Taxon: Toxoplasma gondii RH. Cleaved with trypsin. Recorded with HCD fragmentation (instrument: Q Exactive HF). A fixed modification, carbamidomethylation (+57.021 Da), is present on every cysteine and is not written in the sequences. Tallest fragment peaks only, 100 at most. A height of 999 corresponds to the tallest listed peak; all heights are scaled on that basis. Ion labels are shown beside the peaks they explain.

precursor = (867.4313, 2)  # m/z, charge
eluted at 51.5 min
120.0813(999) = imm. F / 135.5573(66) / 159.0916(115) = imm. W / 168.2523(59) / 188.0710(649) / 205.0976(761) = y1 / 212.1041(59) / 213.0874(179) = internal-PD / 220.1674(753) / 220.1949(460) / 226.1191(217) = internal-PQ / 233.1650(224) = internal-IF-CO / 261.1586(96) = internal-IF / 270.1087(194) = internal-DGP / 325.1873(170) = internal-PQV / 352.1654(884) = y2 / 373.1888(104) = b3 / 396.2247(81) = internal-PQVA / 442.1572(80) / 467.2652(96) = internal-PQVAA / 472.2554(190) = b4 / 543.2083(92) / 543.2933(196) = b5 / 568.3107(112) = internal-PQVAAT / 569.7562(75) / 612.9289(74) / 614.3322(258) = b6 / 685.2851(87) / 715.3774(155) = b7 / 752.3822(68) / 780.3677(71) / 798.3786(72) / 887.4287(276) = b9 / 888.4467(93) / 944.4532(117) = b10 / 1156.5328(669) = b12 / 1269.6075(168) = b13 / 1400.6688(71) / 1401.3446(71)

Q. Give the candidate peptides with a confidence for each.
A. FPQVAATGDGPDIIFW - almost certain

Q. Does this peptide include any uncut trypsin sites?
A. The peptide contains none.

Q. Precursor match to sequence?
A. The error is +1.1 ppm relative to the theoretical m/z of 867.4303.

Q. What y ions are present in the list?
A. y1 and y2.